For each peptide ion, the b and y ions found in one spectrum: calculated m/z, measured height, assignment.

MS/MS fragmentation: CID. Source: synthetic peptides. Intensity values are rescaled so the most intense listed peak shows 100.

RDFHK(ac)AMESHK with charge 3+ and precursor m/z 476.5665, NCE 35
147.113,5 <y1>
272.135,32 <b2>
278.635,11 <b4++>
284.172,4 <y2>
316.147,2 <y5++>
351.666,2 <y6++>
363.688,99 <b5++>
371.204,15 <y3>
399.206,100 <b6++>
419.204,17 <b3>
436.718,44 <y7++>
464.727,55 <b7++>
500.246,13 <y4>
505.248,1 <y8++>
529.248,36 <b8++>
556.263,75 <b4>
572.764,64 <b9++>
578.782,32 <y9++>
631.287,41 <y5>
636.296,2 <y10++>
641.293,45 <b10++>
702.324,59 <y6>
726.368,7 <b5>
797.405,3 <b6>
872.429,14 <y7>
928.446,1 <b7>
1057.488,6 <b8>
1144.520,4 <b9>

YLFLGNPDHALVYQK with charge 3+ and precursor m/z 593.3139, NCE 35
277.155,11 <b2>
424.223,6 <b3>
535.785,2 <y9++>
537.307,4 <b4>
621.319,28 <b11++>
677.859,20 <y12++>
751.394,100 <y13++>
807.936,2 <y14++>

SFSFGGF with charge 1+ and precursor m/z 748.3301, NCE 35
223.108,3 <y2>
235.108,8 <b2>
280.129,12 <y3>
322.140,7 <b3>
427.198,53 <y4>
469.208,12 <b4>
514.230,100 <y5>
526.230,38 <b5>
583.251,59 <b6>
661.298,5 <y6>

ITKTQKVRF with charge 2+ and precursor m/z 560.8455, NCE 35
166.086,2 <y1>
215.139,6 <b2>
275.179,4 <y4++>
286.674,1 <b5++>
322.187,16 <y2>
339.208,1 <y5++>
343.234,6 <b3>
389.732,16 <y6++>
421.256,25 <y3>
444.282,32 <b4>
453.780,100 <y7++>
478.306,84 <b8++>
504.303,83 <y8++>
549.351,51 <y4>
677.409,20 <y5>
700.435,10 <b6>
778.457,82 <y6>
799.504,6 <b7>
906.552,14 <y7>
955.605,4 <b8>
1007.600,1 <y8>